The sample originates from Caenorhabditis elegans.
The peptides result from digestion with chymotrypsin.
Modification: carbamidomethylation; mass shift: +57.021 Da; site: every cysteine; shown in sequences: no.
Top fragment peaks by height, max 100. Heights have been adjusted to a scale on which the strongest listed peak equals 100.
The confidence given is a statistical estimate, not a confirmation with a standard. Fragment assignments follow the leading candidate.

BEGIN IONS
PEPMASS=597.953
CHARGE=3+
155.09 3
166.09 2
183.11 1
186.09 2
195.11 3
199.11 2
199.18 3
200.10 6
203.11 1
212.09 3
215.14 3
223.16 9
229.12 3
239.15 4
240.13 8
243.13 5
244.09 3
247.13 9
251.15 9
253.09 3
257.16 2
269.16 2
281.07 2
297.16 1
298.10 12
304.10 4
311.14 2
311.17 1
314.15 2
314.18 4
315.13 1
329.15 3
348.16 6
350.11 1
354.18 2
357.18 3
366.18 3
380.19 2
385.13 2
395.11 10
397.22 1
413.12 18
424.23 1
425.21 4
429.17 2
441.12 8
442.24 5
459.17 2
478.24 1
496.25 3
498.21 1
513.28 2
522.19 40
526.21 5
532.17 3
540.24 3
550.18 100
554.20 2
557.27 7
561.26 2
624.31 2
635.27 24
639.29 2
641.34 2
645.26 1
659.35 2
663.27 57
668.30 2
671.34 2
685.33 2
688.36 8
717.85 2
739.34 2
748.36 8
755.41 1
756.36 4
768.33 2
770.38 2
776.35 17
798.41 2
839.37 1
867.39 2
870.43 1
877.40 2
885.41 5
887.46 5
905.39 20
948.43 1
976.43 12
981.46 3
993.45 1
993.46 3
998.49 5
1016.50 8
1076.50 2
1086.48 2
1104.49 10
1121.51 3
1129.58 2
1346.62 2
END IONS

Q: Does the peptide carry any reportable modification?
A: No reportable modification.

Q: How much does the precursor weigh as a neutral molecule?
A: 1790.837 Da, from (m/z − 1.00728) × 3.

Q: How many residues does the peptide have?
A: 16 residues long.

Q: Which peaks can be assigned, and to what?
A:
550.18	b(4)
663.27	b(5)
522.19	a(4)
635.27	a(5)
905.39	b(7)
413.12	b(3)
776.35	b(6)
298.10	b(2)
976.43	b(8)
1104.49	b(9)
395.11	b(3)-H2O
223.16	int(HL-CO)
247.13	y(2)
251.15	int(HL)
748.36	a(6)
688.36	y(7)
1016.50	y(10)
200.10	int(AQ)
998.49	y(10)-H2O
887.46	y(9)
243.13	int(IE)
526.21	int(CDHL)
314.18	int(QKG)
329.15	int(EAQ)
357.18	y(3)-H2O
532.17	b(4)-H2O
229.12	y(2)-H2O
253.09	int(DH)
244.09	int(QD)
366.18	int(DHL)
215.14	int(IE-CO)
311.14	int(EAQ-H2O)
1129.58	y(11)
671.34	y(7)-NH3
186.09	int(GGA)
314.15	int(GGAQ)
1076.50	a(9)
877.40	a(7)
1346.62	b(12)
385.13	a(3)
798.41	y(8)-H2O
1086.48	b(9)-H2O
257.16	int(QK)
870.43	y(9)-NH3
948.43	a(8)
645.26	b(5)-H2O

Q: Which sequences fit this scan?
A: HCDHLIEAQKGGAQDL, 99%

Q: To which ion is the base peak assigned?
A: The peak at m/z 550.18 is assigned to b(4), which represents the first 4 residues (HCDH), charge 1+.

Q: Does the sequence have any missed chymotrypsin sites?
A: Missed sites: 1, after L5.

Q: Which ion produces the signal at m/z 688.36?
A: m/z 688.36: y(7), the last 7 residues (KGGAQDL), charge 1+.

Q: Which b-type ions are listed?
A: b2, b3, b4, b5, b6, b7, b8, b9 and b12.